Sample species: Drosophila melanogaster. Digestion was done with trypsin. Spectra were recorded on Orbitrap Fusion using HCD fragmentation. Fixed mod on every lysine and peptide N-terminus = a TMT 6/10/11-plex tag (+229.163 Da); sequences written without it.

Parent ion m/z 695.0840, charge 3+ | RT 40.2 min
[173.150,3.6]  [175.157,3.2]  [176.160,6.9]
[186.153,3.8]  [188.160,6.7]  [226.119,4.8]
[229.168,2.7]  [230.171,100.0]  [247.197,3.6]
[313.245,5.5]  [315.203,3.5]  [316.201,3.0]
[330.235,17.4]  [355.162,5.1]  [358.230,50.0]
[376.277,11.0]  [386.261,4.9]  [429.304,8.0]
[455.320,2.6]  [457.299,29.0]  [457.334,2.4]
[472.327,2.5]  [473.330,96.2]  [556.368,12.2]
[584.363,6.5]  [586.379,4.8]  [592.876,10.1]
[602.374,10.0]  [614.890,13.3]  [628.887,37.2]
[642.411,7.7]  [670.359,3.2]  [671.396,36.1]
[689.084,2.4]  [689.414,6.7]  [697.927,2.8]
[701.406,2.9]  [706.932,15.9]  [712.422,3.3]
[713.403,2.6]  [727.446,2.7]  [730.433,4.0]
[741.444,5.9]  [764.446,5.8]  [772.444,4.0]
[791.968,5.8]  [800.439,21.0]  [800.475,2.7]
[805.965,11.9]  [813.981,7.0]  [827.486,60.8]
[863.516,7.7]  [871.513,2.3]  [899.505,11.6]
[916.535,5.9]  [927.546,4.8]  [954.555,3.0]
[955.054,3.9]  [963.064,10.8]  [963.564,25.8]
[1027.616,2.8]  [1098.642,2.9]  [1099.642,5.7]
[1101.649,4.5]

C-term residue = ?
Lysine, written K.

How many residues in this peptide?
12 residues long.

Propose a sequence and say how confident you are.
QVVDEVKPQEPK, confident

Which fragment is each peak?
ion	m/z
tag ion	230.171
y2	473.330
y5	827.486
b1	358.230
b7 2+	628.887
b4	671.396
b2	457.299
b5	800.439
a1	330.235
y8 2+	706.932
b3	556.368
b10 2+	805.965
b6	899.505
y1	376.277
y6 2+	592.876
y3	602.374
a2	429.304
y7 2+	642.411
y11 2+	863.516
y10 2+	813.981
precursor-NH3 3+	689.414
y3-H2O	584.363
b9 2+	741.444
y9 2+	764.446
internal PQE	355.162
internal PQ	226.119
internal EVK	586.379
a5	772.444
y4	730.433
y4-H2O	712.422
internal DEVK	701.406
y8-H2O 2+	697.927
y2-H2O	455.320
y4-NH3	713.403
precursor-H2O 3+	689.084
internal VK	457.334
a6	871.513

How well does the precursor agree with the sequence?
The computed m/z is 695.0837; the error is therefore +0.4 ppm.